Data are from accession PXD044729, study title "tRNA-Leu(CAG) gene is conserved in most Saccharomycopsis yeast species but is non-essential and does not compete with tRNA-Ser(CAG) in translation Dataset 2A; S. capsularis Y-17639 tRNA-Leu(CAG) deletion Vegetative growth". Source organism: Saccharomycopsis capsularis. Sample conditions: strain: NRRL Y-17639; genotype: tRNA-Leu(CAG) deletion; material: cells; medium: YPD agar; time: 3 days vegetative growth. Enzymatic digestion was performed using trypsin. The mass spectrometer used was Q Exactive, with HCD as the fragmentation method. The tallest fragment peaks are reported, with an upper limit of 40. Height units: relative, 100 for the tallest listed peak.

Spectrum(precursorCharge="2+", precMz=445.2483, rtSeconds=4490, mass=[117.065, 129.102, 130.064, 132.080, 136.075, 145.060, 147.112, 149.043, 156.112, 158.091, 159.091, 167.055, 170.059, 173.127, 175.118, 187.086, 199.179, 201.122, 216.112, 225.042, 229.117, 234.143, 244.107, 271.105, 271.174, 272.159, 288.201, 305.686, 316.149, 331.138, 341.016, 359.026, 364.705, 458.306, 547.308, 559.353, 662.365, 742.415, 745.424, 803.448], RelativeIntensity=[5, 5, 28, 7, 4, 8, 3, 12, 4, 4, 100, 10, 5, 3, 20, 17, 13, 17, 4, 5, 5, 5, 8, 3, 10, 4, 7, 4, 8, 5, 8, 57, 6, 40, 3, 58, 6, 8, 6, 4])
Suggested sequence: SGWTGILR
Est. probability: 99%
Modified residues: none; Elemental formula: C40H64N12O11; Monoisotopic mass: 888.4818 Da; Precursor error: +0.3 ppm; Explained intensity: 54%; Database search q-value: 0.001; From protein: glucan endo-1,3-beta-D-glucosidase (DASC09_027820, A0AAV5QKZ8); Protein positions: 968-975; Cleavage: one end was not made by the enzyme; Order not shown by the fragments: S1-G2, G5-I6
What each peak is: 117.065 (a2); 145.060 (b2); 158.091 (y1-NH3); 159.091 (W immonium); 175.118 (y1); 216.112 (internal GW-CO); 244.107 (internal GW); 271.174 (y2-NH3); 272.159 (internal TGI); 288.201 (y2); 331.138 (b3); 364.705 (y6-NH3++); 458.306 (y4); 559.353 (y5); 745.424 (y6)